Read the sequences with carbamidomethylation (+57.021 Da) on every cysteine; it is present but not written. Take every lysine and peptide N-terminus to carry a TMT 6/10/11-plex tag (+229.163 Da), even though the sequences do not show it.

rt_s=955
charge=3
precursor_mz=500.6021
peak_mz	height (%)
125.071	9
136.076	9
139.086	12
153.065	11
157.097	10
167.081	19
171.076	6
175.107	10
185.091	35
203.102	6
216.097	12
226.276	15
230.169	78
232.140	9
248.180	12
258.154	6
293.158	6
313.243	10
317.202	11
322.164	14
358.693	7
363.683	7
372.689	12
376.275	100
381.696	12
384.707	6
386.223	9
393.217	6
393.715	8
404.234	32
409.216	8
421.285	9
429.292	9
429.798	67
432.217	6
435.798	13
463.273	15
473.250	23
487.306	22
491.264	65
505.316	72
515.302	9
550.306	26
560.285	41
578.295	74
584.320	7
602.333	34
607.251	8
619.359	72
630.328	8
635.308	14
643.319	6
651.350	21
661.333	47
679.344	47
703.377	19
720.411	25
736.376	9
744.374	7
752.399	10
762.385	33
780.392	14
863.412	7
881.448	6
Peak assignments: 376.275 is y1 +K, 505.316 is y2 +E, 619.359 is y3 +N, 720.411 is y4 +T, 317.202 is b1 +S, 404.234 is b2 +S, 491.264 is b3 +S, 578.295 is b4 +S, 679.344 is b5 +T, 780.392 is b6 +T, 881.448 is b7 +T, 487.306 is y2-H2O, 602.333 is y3-NH3, 703.377 is y4-NH3, 386.223 is b2-H2O, 473.250 is b3-H2O, 560.285 is b4-H2O, 661.333 is b5-H2O, 762.385 is b6-H2O, 463.273 is a3, 550.306 is a4, 651.350 is a5, 752.399 is a6, 175.107 is internal-TT-CO, 185.091 is internal-TT-H2O, 203.102 is internal-TT, 216.097 is internal-TN, 230.169 is cleaved tag
First choice: SSSSTTTNEK (prob. 0.99)
Mods: only the fixed ones
Molecular formula: C55[13C]8H108N14[15N]2O25
Theoretical neutral mass: 1498.7881 Da
Error: -2.4 ppm
Explained intensity: 71%
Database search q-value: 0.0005
From protein: AT-rich interactive domain-containing protein 1A (ARID1A, O14497)
Protein's organism: Homo sapiens
Neutral mass: 1498.784 Da

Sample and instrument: Sample origin: Homo sapiens. Recorded for this sample: strain: SaOS-2; material: osteosarcoma cells; tmt mix: MST4 overexpression and empty vector control, three replicates each. Digested with trypsin. Data were collected with HCD fragmentation on Orbitrap Fusion.